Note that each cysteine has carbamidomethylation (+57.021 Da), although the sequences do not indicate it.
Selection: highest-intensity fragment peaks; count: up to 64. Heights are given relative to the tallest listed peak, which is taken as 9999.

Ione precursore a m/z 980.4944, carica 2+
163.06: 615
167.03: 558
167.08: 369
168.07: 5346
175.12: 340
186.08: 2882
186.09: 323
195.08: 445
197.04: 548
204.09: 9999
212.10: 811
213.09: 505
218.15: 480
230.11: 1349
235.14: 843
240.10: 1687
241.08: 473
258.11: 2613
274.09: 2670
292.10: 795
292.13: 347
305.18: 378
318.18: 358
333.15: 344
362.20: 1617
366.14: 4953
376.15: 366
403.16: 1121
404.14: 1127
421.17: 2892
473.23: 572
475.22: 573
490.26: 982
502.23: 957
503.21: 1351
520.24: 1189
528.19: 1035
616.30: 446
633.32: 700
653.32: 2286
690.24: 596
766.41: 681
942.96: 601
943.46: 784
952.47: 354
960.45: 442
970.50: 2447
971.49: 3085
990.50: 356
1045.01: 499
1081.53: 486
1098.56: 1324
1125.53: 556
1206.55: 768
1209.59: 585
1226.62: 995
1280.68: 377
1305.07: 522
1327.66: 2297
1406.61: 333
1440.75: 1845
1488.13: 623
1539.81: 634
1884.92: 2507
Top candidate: QEYVLTQQGFIYQGSAK (near certain, 99%)
PTMs: none | Elemental formula: C89H134N22O28 | Calculated monoisotopic mass: 1958.9738 Da | Bonds covered: 13 of 16 | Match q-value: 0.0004 | Order not fixed by the main ion series: Q1-E2, G9-F10, A16-K17
Peaks accounted for: y2 at 218.15 | y3 at 305.18 | y4 at 362.20 | y5 at 490.26 | y6 at 653.32 | y7 at 766.41 | y9 at 970.50 | y10 at 1098.56 | y11 at 1226.62 | y12 at 1327.66 | y13 at 1440.75 | y14 at 1539.81 | b2 at 258.11 | b3 at 421.17 | b4 at 520.24 | b5 at 633.32 | b8 at 990.50 | y5-NH3 at 473.23 | y10-NH3 at 1081.53 | y11-NH3 at 1209.59 | b2-H2O at 240.10 | b2-NH3 at 241.08 | b3-H2O at 403.16 | b3-NH3 at 404.14 | b4-H2O at 502.23 | b4-NH3 at 503.21 | b5-NH3 at 616.30 | a2 at 230.11 | precursor-H2O²⁺ at 971.49 | internal QG at 186.09 | internal YQ at 292.13 | internal GFI at 318.18 | internal QGF at 333.15

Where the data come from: Proteins were digested with trypsin. Peptide fragmentation: HCD.